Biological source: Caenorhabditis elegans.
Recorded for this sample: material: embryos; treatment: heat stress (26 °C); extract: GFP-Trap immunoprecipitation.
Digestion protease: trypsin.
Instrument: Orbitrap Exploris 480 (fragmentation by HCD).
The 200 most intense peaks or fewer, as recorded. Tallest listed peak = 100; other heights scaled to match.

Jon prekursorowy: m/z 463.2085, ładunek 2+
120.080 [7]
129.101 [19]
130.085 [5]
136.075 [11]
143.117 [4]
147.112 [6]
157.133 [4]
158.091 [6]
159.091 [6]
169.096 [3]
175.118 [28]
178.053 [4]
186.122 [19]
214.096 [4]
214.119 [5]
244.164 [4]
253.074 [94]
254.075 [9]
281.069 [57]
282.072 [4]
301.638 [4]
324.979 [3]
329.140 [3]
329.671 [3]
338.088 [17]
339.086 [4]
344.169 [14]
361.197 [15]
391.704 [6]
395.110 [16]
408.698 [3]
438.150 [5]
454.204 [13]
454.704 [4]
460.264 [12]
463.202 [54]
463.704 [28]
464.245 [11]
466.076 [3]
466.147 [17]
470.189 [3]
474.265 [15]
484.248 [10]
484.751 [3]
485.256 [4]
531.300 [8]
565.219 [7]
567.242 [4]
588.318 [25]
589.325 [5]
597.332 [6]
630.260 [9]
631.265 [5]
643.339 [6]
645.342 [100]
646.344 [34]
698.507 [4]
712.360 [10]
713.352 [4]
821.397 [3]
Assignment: C[Pyro-carbamidomethyl]HGGAVWR
Est. probability: 0.90
Competing matches: none close
Mass error: -0.0 ppm
Bonds covered: 7 of 7
From protein: Nucleoporin SEH1 (npp-18, O45933)
Protein positions: 60-67
Protein's organism: Caenorhabditis elegans
Measured neutral mass: 924.402 Da
What each peak is:
645.34  y6
253.07  a2
281.07  b2
463.20  precursor(2+)
646.34  y6+i
175.12  y1
463.70  precursor(2+)+i
588.32  y5
466.15  b5
338.09  b3
395.11  b4
361.20  y2
344.17  y2-17
454.20  precursor-18(2+)
460.26  y3
254.08  a2+i
531.30  y4
565.22  b6
391.70  y7(2+)
159.09  Imm-W
158.09  y1-17
589.33  y5+i
438.15  a5
454.70  precursor-18(2+)+i
282.07  b2+i